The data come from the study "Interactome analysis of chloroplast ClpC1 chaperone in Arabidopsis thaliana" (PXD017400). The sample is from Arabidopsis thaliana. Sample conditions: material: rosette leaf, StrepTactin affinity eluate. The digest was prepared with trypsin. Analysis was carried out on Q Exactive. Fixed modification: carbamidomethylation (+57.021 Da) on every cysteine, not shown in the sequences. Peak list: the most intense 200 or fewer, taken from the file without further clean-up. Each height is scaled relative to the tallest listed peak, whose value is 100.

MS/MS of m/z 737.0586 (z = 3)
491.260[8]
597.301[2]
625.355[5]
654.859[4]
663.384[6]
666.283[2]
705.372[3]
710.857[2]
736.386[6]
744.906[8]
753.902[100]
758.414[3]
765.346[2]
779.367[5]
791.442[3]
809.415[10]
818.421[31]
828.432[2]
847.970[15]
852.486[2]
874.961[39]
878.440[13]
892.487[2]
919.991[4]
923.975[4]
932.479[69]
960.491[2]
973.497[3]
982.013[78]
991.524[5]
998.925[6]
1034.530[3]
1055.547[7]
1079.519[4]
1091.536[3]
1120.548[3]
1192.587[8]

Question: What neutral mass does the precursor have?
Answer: 2208.154 Da, i.e. (m/z − 1.00728) × 3.

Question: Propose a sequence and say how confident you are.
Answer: {"VFVDLEPTVIDEVRTGTYR": "99%"}

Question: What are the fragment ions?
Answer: y5 (597.301) | y8(2+) (491.260) | y12(2+) (705.372) | y13(2+) (753.902) | y14(2+) (818.421) | y15(2+) (874.961) | y16(2+) (932.479) | y17(2+) (982.013) | y18(2+) (1055.547) | y9-NH3 (1079.519) | y14-H2O(2+) (809.415) | y17-NH3(2+) (973.497)

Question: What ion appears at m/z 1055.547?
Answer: Peak at m/z 1055.547, assigned y18(2+): the last 18 residues (FVDLEPTVIDEVRTGTYR), charge 2+.

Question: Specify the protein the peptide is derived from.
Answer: Tubulin alpha-2 chain (TUBA2, B9DGT7), residues 66 to 84 (shared; other genes: 5).

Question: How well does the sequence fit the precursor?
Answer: Calculated m/z: 737.0548; error: +5.1 ppm.

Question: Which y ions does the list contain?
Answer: y5, y8, y12, y13, y14, y15, y16, y17 and y18.